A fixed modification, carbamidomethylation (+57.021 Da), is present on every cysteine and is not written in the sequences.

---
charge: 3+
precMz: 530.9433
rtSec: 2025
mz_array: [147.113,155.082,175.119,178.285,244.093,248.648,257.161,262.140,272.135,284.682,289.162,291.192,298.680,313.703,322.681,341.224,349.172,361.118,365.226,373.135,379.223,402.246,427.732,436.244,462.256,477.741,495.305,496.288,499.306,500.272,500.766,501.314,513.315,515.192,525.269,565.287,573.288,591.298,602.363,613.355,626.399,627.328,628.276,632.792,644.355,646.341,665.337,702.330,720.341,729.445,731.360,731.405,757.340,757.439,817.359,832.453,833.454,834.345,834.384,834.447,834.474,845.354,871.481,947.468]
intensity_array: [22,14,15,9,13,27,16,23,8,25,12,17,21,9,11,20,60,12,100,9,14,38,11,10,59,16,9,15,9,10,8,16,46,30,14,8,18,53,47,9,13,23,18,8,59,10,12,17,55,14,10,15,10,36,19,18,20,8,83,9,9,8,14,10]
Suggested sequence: KRLDMLNEELSDK
Probability: 99%
Modifications: none | Molecular formula: C66H115N19O24S | Monoisotopic mass: 1589.8083 Da | Precursor mass error: -0.1 ppm | Share of listed intensity explained: 56% | Protein: Chaperone protein ClpB (clpB, P63285) | Location: 439-451 | Organism: Escherichia coli | Neutral mass: 1589.808 Da | Order not fixed by the main ion series: K1-D4
Matched peaks:
ion	m/z
y7	834.384
y3	349.172
b5	644.355
y4	462.256
y6	720.341
y5	591.298
b4	513.315
b6	757.439
b4-NH3++	248.648
y2	262.140
b5-NH3	627.328
y1	147.113
y7-NH3	817.359
y5-H2O	573.288
y6-H2O	702.330
b4++	257.161
b4-NH3	496.288
b7	871.481
a6	729.445
b6++	379.223
precursor-NH3+++	525.269
int NE	244.093
b7-NH3++	427.732
b5++	322.681
b7++	436.244
y8	947.468
b4-H2O	495.305
int NEE	373.135
b9++	565.287
b8++	500.766

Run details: Sample source (organism): Escherichia coli. Sample conditions: run type: fraction series; strain: K12; material: affinity pull-down eluate from cell lysate; genotype: SPA-tagged nusG; treatment: anti-FLAG pull-down, bait NusG; extract: sulfo-SDA crosslinked tryptic peptides, peptide size exclusion fraction; fraction: SEC fraction 10. Protease used: trypsin. Instrument of acquisition: Orbitrap Fusion Lumos.